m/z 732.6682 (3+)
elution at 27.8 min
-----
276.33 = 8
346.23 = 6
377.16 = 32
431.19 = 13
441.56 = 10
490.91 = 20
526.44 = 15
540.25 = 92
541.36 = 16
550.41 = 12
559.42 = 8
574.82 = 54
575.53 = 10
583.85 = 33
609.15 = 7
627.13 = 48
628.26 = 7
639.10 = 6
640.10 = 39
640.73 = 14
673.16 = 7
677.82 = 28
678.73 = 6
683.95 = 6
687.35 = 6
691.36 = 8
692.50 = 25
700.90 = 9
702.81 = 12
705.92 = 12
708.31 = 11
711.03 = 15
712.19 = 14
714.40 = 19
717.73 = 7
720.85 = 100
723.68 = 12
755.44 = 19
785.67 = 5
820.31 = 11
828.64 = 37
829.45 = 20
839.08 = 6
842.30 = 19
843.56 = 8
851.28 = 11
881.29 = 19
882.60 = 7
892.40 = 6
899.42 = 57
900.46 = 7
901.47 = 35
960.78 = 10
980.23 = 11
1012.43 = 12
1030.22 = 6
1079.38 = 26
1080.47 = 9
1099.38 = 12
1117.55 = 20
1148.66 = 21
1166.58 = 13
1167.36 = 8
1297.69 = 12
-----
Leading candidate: (+229.16)-SNPYC(+57.02)EVSMGSQSYTTR
ID confidence: near certain
Modifications: a TMT 6/10/11-plex tag on the N-terminus and carbamidomethylation on C5; Precursor error: +0.1 ppm; Bond coverage: 13 of 16; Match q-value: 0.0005; Neutral mass: 2194.983 Da; Residues the ladder does not order: S1-N2, P3-Y4, T16-R17
Assigned peaks: 540.25 (y4) | 899.42 (y8) | 574.82 (b8-H2O^2) | 627.13 (y5) | 828.64 (b13^2) | 901.47 (b14-H2O^2) | 583.85 (b8^2) | 377.16 (y3) | 677.82 (b10^2) | 1079.38 (b7) | 490.91 (b6^2) | 1117.55 (y10) | 842.30 (y7) | 755.44 (y6) | 541.36 (y4 M+1) | 1166.58 (b8) | 431.19 (b2) | 550.41 (y10-H2O^2) | 1297.69 (b9) | 980.23 (b6) | 851.28 (b5) | 960.78 (b15^2) | 1080.47 (b7 M+1) | 691.36 (b4) | 559.42 (y10^2) | 276.33 (y2) | 628.26 (y5 M+1) | 900.46 (y8 M+1) | 346.23 (b4^2) | 785.67 (b12^2)

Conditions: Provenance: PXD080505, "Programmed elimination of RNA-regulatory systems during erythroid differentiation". Species in the dataset: Homo sapiens and Mus musculus. Recorded for this sample: material: sorted blood reticulocytes; method: TMT multiplexed, SPS-MS3 with FAIMS; fraction: BPRP fraction 11. Enzymatic digestion was performed using trypsin. Acquired with CID fragmentation. Fragment m/z values are accurate only to about 0.5.